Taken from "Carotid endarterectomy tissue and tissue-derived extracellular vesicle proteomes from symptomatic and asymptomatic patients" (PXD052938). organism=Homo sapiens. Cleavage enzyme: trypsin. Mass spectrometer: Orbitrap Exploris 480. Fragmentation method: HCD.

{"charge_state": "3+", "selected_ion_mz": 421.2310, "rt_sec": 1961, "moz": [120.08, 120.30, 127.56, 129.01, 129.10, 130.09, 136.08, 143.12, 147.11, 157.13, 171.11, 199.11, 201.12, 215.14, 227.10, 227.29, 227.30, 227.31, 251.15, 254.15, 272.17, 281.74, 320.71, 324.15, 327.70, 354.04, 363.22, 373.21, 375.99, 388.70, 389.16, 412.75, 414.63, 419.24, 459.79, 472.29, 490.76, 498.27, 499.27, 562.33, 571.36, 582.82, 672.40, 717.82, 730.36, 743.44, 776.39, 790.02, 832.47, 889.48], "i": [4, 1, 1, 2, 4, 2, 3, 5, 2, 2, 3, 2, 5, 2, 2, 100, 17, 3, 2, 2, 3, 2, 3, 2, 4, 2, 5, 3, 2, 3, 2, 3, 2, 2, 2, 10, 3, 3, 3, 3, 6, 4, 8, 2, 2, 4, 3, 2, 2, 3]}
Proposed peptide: PALHIEDLPEK (confidence 90%)
Mass error: -0.2 ppm | Matched intensity: 12% | Bonds covered: 7 of 10 | Protein match: Guanine nucleotide-binding protein G(I)/G(S)/G(O) subunit gamma-11 (GNG11, P61952) | Location: 2-12 | Protein's organism: Homo sapiens | Precursor neutral mass: 1260.671 Da
Fragment annotation:
129.10 → y1-H2O
130.09 → y1-NH3
147.11 → y1
373.21 → y3
388.70 → b7^2
419.24 → b4
490.76 → y8^2
582.82 → y10^2
730.36 → y6
776.39 → b7
889.48 → b8